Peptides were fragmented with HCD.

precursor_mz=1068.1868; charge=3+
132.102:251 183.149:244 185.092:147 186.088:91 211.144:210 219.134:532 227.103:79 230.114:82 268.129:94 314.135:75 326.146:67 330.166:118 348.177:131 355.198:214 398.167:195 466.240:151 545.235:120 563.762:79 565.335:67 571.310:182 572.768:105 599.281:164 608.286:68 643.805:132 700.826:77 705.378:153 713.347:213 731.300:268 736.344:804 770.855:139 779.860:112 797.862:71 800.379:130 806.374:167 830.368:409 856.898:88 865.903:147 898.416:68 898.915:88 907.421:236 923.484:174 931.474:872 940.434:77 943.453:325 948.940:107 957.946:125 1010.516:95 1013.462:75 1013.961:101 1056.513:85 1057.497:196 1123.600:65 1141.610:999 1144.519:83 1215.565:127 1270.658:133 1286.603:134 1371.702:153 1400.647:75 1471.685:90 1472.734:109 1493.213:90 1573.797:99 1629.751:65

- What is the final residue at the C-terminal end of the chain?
  L/I, that is, leucine or isoleucine.

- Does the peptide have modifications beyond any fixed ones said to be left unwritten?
  No, nothing to report.

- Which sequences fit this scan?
  PAGGDFGEVLNSAANASATTTEPLPEKTQESL
Posterior probability: 0.99

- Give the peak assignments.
  132.10 → y(1)
219.13 → y(2)
348.18 → y(3)
705.38 → y(6)
931.47 → y(8)
466.24 → y(8)(2+)
1141.61 → y(10)
571.31 → y(10)(2+)
1270.66 → y(11)
1371.70 → y(12)
1573.80 → y(14)
398.17 → b(5)
545.24 → b(6)
731.30 → b(8)
830.37 → b(9)
943.45 → b(10)
1057.50 → b(11)
1144.52 → b(12)
1215.57 → b(13)
1286.60 → b(14)
1400.65 → b(15)
1471.69 → b(16)
1629.75 → b(18)
330.17 → y(3)-18
1123.60 → y(10)-18
183.15 → int. PL-28
186.09 → int. AN
211.14 → int. PL
227.10 → int. EP
230.11 → int. TQ
355.20 → int. PEK
565.34 → int. PLPEK
713.35 → int. PEKTQE

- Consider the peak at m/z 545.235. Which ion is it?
  m/z: 545.235 | Ion: b(6) | Description: the first 6 residues (PAGGDF), charge 1+

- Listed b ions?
  b5, b6, b8, b9, b10, b11, b12, b13, b14, b15, b16 and b18.

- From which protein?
  Tumor protein D52 (TPD52, P55327), residues 193 to 224.

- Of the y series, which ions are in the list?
  y1, y2, y3, y6, y8, y10, y11, y12 and y14.